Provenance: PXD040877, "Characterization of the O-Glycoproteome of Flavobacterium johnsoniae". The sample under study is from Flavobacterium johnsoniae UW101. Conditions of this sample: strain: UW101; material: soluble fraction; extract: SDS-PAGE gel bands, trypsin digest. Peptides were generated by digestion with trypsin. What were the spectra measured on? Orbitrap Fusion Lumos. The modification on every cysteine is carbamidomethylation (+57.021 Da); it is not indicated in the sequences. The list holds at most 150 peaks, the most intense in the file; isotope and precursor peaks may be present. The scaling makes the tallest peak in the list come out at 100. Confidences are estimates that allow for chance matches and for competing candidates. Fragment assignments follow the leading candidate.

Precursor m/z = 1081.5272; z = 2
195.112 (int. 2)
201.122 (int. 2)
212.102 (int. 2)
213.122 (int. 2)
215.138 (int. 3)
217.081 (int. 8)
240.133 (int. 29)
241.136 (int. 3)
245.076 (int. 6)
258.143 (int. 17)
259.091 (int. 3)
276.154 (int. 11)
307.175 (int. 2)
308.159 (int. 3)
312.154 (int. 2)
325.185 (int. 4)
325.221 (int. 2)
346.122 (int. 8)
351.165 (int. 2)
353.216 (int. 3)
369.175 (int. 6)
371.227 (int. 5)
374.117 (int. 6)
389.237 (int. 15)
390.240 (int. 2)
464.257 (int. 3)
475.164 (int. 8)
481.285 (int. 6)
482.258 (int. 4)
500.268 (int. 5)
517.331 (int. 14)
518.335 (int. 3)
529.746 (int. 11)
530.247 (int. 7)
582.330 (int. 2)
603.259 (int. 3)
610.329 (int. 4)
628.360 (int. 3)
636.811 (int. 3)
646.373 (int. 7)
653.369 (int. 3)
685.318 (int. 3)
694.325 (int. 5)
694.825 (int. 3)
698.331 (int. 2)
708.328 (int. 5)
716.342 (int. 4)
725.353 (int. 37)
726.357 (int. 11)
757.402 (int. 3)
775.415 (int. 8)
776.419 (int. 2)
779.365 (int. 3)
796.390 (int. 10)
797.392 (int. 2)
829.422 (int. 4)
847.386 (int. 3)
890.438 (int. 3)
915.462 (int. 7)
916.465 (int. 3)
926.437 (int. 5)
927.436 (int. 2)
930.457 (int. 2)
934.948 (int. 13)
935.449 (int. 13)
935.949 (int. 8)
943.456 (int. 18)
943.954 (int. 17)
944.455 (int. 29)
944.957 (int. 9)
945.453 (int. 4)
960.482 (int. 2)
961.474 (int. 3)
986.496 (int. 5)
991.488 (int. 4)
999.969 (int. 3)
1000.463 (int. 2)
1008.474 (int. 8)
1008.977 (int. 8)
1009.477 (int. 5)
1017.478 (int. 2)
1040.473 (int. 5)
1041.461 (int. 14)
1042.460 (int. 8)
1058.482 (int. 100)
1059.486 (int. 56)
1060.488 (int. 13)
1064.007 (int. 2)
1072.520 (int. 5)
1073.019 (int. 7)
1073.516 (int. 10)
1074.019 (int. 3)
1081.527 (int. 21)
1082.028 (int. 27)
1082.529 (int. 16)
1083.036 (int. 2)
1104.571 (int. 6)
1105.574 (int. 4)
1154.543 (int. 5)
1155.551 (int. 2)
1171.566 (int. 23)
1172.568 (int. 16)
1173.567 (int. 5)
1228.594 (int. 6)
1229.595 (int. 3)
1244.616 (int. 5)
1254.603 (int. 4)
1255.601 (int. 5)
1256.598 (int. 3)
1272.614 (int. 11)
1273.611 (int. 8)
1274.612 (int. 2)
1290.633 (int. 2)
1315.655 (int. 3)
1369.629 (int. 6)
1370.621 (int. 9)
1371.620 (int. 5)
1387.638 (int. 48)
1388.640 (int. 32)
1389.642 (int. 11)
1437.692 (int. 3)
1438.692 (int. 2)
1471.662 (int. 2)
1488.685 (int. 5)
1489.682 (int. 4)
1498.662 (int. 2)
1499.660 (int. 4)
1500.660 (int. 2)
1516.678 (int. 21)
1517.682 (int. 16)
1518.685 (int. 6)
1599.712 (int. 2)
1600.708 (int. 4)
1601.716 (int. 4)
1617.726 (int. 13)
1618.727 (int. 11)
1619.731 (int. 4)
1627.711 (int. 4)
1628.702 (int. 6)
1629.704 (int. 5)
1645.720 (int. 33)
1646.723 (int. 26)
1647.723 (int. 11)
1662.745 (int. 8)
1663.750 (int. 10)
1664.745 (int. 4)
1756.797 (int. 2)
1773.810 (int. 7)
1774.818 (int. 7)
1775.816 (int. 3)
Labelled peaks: y2 at 276.15 | y3 at 389.24 | y4 at 517.33 | y5 at 646.37 | y6 at 775.42 | y7 at 890.44 | y8 at 991.49 | y9 at 1104.57 | y12 at 1437.69 | b2 at 212.10 | b3 at 325.19 | b4 at 481.29 | b5 at 610.33 | b6 at 725.35 | b7 at 796.39 | b8 at 943.46 | b9 at 1058.48 | b9(2+) at 529.75 | b10 at 1171.57 | b11 at 1272.61 | b11(2+) at 636.81 | b12 at 1387.64 | b12(2+) at 694.33 | b13 at 1516.68 | b14 at 1645.72 | b15 at 1773.81 | b17(2+) at 1008.47 | y2-H2O at 258.14 | y3-H2O at 371.23 | y5-H2O at 628.36 | y6-H2O at 757.40 | y14-H2O at 1663.75 | b3-H2O at 307.18 | b3-NH3 at 308.16 | b4-NH3 at 464.26 | b6-NH3 at 708.33 | b7-NH3 at 779.37 | b8-NH3 at 926.44 | b9-H2O at 1040.47 | b9-NH3 at 1041.46 | b10-NH3 at 1154.54 | b11-H2O at 1254.60 | b12-H2O at 1369.63 | b12-NH3 at 1370.62 | b12-H2O(2+) at 685.32 | b13-H2O at 1498.66 | b13-NH3 at 1499.66 | b14-H2O at 1627.71 | b14-NH3 at 1628.70 | b15-NH3 at 1756.80 | b16-H2O(2+) at 934.95 | b17-NH3(2+) at 999.97 | a5 at 582.33 | a8 at 915.46 | a11 at 1244.62 | a13 at 1488.69 | a14 at 1617.73 | precursor-H2O(2+) at 1072.52 | precursor(2+) at 1081.53 | int. IT at 215.14 | int. TD at 217.08 | int. ED at 245.08 | int. EE at 259.09 | int. TDE at 346.12 | int. DEE at 374.12 | int. TDEE at 475.16 | int. EEKI at 500.27 | y3 M+1 at 390.24 | y4 M+1 at 518.34 | b9(2+) M+1 at 530.25 | b12(2+) M+1 at 694.83 | b6 M+1 at 726.36 | y6 M+1 at 776.42 | b7 M+1 at 797.39 | a8 M+1 at 916.47 | b8-NH3 M+1 at 927.44 | b16-H2O(2+) M+1 at 935.45 | b16-H2O(2+) M+2 at 935.95 | b17-NH3(2+) M+1 at 1000.46 | b17(2+) M+1 at 1008.98 | b17(2+) M+2 at 1009.48 | b9-NH3 M+1 at 1042.46 | b9 M+1 at 1059.49 | b9 M+2 at 1060.49 | precursor-H2O(2+) M+1 at 1073.02 | precursor-H2O(2+) M+2 at 1073.52 | precursor-H2O(2+) M+3 at 1074.02 | precursor(2+) M+1 at 1082.03 | precursor(2+) M+2 at 1082.53 | precursor(2+) M+3 at 1083.04 | y9 M+1 at 1105.57 | b10-NH3 M+1 at 1155.55 | b10 M+1 at 1172.57 | b10 M+2 at 1173.57 | b11-H2O M+1 at 1255.60 | b11-H2O M+2 at 1256.60 | b11 M+1 at 1273.61 | b11 M+2 at 1274.61 | b12-NH3 M+1 at 1371.62 | b12 M+1 at 1388.64 | b12 M+2 at 1389.64 | y12 M+1 at 1438.69 | a13 M+1 at 1489.68 | b13-NH3 M+1 at 1500.66 | b13 M+1 at 1517.68 | b13 M+2 at 1518.69 | a14 M+1 at 1618.73 | a14 M+2 at 1619.73 | b14-NH3 M+1 at 1629.70 | b14 M+1 at 1646.72 | b14 M+2 at 1647.72 | y14-H2O M+1 at 1664.75 | b15 M+1 at 1774.82 | b15 M+2 at 1775.82
First choice: NPLREDAFDITDEEKIEK
Reliability: 0.99
Mods: none
Matched intensity: 85%
Cleavages seen: 16 of 17
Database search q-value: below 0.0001
Protein match: GTP cyclohydrolase 1 (folE, A5FHM7)
Position in protein: 22-39
Species: Flavobacterium johnsoniae
Measured neutral mass: 2161.040 Da
Residues the ladder does not order: N1-P2